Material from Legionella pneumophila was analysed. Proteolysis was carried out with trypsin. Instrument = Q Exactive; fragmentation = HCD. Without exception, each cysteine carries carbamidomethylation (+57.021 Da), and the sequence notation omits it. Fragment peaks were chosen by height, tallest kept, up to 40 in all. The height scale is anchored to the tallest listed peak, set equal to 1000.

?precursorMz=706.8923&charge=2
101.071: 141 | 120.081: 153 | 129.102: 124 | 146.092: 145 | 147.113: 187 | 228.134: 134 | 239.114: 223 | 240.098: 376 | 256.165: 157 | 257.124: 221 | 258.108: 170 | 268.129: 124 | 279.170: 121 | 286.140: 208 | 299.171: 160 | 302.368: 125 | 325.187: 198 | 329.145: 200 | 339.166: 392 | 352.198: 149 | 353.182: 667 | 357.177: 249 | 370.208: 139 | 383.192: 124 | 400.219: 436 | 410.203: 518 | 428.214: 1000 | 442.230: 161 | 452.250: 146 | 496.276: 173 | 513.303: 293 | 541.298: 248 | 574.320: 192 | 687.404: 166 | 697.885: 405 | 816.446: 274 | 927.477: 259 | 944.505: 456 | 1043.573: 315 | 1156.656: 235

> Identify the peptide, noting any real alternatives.
QQLVQEIEQAVK
Posterior probability: 0.99

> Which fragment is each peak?
- y1 +K, 147.113
- y5, 574.320
- y6 +I, 687.404
- y7 +E, 816.446
- y8 +Q, 944.505
- y9 +V, 1043.573
- y10 +L, 1156.656
- b2 +QQ, 257.124
- b3 +L, 370.208
- y1-H2O, 129.102
- y8-NH3, 927.477
- b2-H2O, 239.114
- b2-NH3, 240.098
- b3-H2O, 352.198
- b3-NH3, 353.182
- b4-NH3, 452.250
- a1, 101.071
- p-H2O++, 697.885
- internal-VQ, 228.134
- internal-QE, 258.108
- internal-QAV, 299.171
- internal-EQA, 329.145
- internal-VQE-H2O, 339.166
- internal-VQE, 357.177
- internal-EQAV, 428.214
- internal-IEQA, 442.230

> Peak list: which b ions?
b2 and b3.